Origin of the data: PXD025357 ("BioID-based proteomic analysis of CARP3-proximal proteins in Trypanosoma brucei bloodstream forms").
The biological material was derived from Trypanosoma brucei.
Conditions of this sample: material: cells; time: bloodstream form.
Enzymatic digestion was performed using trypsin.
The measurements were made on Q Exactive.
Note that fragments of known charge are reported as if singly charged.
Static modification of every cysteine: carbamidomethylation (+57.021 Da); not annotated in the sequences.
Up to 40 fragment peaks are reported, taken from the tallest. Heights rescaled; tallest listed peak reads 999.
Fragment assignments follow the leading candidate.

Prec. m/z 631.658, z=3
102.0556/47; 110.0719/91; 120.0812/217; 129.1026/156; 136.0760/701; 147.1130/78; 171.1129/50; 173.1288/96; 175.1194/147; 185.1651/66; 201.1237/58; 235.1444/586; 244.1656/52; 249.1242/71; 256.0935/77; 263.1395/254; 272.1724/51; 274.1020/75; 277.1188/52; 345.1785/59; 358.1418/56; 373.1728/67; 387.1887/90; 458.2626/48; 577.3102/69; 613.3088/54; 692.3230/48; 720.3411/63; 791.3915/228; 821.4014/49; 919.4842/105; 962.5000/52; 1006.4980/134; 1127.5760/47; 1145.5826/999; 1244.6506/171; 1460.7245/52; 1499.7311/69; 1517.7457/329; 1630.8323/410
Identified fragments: 102.0556 (imm. E), 136.0760 (imm. Y), 171.1129 (int(IG)), 173.1288 (int(SL-28)), 175.1194 (y1), 201.1237 (int(SL)), 235.1444 (a2), 256.0935 (int(GTD-18)), 263.1395 (b2), 274.1020 (int(GTD)), 373.1728 (int(GTDV)), 387.1887 (int(IGTD)), 791.3915 (y7), 919.4842 (y8), 1127.5760 (y10-18), 1145.5826 (y10), 1244.6506 (y11), 1460.7245 (y13), 1499.7311 (y14-18), 1517.7457 (y14), 1630.8323 (y15)
Suggested sequence: YVIGTDVPEKAEESSLR
Certainty: firm
PTMs: none; Molecular formula: C82H133N21O30; Calculated mass: 1891.9527 Da; Intensity explained: 76%; Bond coverage: 8 of 16; Precursor neutral mass: 1891.952 Da; Residues the ladder does not order: Y1-V2, T5-D6, P8-E9, A11-L16